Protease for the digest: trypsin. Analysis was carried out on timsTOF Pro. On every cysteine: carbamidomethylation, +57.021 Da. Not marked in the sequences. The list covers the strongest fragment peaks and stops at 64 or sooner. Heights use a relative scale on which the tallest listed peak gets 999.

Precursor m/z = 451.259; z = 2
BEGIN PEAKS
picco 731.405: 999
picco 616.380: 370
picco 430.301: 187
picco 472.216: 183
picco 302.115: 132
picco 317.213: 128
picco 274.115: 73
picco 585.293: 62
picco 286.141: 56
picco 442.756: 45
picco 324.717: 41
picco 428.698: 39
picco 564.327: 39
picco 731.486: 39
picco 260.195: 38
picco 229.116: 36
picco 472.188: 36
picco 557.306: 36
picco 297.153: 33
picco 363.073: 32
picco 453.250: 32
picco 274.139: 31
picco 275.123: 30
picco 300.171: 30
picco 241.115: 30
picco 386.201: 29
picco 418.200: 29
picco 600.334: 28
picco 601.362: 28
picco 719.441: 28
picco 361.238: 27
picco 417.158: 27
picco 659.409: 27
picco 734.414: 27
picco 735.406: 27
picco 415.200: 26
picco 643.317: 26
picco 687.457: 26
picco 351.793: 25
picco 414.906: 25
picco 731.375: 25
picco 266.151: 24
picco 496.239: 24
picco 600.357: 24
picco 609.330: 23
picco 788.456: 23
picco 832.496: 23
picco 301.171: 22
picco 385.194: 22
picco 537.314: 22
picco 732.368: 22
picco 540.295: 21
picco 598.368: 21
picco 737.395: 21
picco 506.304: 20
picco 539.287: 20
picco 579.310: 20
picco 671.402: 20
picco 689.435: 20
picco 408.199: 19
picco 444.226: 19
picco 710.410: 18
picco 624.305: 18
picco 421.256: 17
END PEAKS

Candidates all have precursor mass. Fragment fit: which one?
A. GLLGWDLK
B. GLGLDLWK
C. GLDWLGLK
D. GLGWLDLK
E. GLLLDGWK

C

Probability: 99%
Annotation: internal LD = 229.116, y2 = 260.195, b3 = 286.141, internal WL = 300.171, y3 = 317.213, y4 = 430.301, b4 = 472.216, a5 = 557.306, b5 = 585.293, y5 = 616.380, b6-H2O = 624.305, y6 = 731.405, b7-H2O = 737.395